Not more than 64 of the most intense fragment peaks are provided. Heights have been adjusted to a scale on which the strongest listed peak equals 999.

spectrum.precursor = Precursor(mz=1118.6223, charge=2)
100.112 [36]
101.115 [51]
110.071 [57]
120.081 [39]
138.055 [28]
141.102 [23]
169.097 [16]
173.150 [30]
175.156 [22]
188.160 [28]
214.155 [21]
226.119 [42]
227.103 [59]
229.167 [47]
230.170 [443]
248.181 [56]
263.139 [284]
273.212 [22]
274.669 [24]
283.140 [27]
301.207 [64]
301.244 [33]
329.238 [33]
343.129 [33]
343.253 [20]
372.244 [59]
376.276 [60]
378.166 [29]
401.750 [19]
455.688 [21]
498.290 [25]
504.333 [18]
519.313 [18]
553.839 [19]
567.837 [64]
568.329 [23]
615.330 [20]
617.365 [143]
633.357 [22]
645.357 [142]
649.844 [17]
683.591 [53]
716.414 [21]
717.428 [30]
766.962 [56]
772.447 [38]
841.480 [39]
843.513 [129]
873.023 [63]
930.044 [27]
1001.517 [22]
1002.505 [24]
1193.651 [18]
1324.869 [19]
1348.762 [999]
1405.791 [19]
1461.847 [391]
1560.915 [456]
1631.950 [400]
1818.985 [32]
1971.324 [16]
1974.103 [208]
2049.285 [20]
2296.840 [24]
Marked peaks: y2 at 263.139, y3 at 378.166, b1 at 301.207, b2 at 372.244, b3 at 519.313, b4 at 633.357, b8^2 at 617.365, b9 at 1348.762, b10 at 1461.847, b11 at 1560.915, b12 at 1631.950, b13^2 at 873.023, b14^2 at 930.044, b15 at 1974.103, b11-NH3^2 at 772.447, a1 at 273.212, immonium F at 120.081, cleaved tag at 230.170
Top hit: (tmt)-AAFNSGK(tmt)VDIVAINDPF
P(correct): 0.99
Modified residues: a TMT 6/10/11-plex tag on the N-terminus and a TMT 6/10/11-plex tag on K7
Chemical formula: C97[13C]8H164N22[15N]2O29
Error: -0.2 ppm
Cleavages seen: 12 of 16
Source protein: Glyceraldehyde-3-phosphate dehydrogenase (GAPDH, P04406)
Location: 21-37
Species: Homo sapiens
Measured neutral mass: 2235.230 Da
Specificity: one end was not made by the enzyme
Order not fixed by the main ion series: S5-V8, P16-F17

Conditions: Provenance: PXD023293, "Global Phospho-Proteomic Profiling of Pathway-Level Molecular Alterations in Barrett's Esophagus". The sample material stems from Homo sapiens. Conditions of this sample: material: esophageal biopsy; multiplexed: Barrett's esophagus, paired adjacent normal and non-Barrett's control biopsies. The proteins had been digested by trypsin. Spectra were acquired on Q Exactive HF-X. These are deconvoluted peaks, so an ion of higher charge, the precursor included, can appear at its 1+ m/z.